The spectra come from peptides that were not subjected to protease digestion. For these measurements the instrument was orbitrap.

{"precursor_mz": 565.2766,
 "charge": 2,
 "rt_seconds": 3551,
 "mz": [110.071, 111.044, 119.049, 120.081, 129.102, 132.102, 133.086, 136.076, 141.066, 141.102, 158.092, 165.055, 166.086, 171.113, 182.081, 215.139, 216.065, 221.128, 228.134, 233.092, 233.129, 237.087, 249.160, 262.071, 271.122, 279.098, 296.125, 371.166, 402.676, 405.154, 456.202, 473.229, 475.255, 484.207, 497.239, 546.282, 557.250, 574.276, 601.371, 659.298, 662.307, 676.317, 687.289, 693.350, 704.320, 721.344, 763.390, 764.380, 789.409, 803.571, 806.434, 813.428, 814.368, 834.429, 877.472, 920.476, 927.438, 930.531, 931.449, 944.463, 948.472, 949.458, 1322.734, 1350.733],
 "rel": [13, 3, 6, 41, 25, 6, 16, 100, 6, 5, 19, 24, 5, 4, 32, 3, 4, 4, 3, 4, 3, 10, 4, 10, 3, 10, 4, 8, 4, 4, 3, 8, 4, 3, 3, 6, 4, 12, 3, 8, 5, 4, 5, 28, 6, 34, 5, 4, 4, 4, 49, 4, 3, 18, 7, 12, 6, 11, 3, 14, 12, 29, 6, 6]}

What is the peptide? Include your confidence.
1. NAMRTFLNY | 99%

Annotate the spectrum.
| m/z | ion |
|---|---|
| 120.081 | imm(F) |
| 136.076 | imm(Y) |
| 158.092 | a2 |
| 182.081 | y1 |
| 228.134 | LN internal |
| 279.098 | y2-NH3 |
| 296.125 | y2 |
| 456.202 | b4-NH3 |
| 473.229 | b4 |
| 546.282 | a5 |
| 557.250 | b5-NH3 |
| 574.276 | b5 |
| 693.350 | a6 |
| 704.320 | b6-NH3 |
| 721.344 | b6 |
| 806.434 | a7 |
| 813.428 | y6 |
| 834.429 | b7 |
| 920.476 | a8 |
| 927.438 | y7-NH3 |
| 931.449 | b8-NH3 |
| 944.463 | y7 |
| 948.472 | b8 |

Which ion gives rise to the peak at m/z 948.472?
m/z 948.472, ion b8, the first 8 residues (NAMRTFLN), charge 1+.

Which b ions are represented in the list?
b4, b5, b6, b7 and b8.

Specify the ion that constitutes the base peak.
m/z 136.076 = imm(Y); the immonium ion of tyrosine.